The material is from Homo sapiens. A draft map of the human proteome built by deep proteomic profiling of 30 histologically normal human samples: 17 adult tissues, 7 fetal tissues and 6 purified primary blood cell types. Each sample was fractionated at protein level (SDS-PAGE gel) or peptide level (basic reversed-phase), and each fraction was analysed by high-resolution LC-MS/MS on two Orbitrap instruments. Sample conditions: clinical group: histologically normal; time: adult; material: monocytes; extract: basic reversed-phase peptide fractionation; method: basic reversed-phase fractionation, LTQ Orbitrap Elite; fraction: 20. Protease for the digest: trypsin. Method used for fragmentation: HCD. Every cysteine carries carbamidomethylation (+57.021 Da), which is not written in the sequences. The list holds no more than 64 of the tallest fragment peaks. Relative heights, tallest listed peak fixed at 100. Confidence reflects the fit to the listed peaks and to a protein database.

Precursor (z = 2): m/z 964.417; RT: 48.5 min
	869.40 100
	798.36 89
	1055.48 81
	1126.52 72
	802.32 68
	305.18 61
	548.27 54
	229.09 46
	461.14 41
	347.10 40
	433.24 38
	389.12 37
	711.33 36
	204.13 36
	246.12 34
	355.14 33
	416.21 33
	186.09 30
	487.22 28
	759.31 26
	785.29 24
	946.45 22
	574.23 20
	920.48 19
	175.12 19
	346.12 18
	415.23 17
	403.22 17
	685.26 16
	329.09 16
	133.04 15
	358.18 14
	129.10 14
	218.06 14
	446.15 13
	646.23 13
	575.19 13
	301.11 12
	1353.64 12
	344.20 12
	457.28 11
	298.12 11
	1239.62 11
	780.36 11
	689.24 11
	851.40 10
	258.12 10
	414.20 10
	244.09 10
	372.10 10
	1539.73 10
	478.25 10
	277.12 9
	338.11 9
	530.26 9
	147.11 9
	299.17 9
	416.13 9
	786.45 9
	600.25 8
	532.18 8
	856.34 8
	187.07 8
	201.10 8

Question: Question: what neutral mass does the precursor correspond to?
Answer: 1926.819 Da, the result of (m/z minus 1.00728) times 2.

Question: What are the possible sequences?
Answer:
1. (carb)-GQCGENLAWASYDQTGK - 99%

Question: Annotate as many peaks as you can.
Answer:
y1-H2O 129.10
imm C(cam) 133.04
y1 147.11
internal GE 187.07
a2 201.10
y2 204.13
internal CG 218.06
b2 229.09
internal EN 244.09
internal AW 258.12
internal NLA 299.17
internal GEN 301.11
y3 305.18
internal CGE-H2O 329.09
internal QCG 346.12
internal CGE 347.10
b3-NH3 372.10
b3 389.12
internal GENL 414.20
y4-H2O 415.23
y4-NH3 416.21
y4 433.24
b4 446.15
internal CGEN 461.14
y5-H2O 530.26
y5 548.27
b5 575.19
b6 689.24
y6 711.33
y7-H2O 780.36
b7-NH3 785.29
y7 798.36
b7 802.32
y8 869.40
y9 1055.48
y10 1126.52
y12 1353.64

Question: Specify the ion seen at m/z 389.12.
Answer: The peak at m/z 389.12 belongs to b3, i.e. the first 3 residues (GQC), charge 1+.

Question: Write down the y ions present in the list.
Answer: y1, y2, y3, y4, y5, y6, y7, y8, y9, y10 and y12.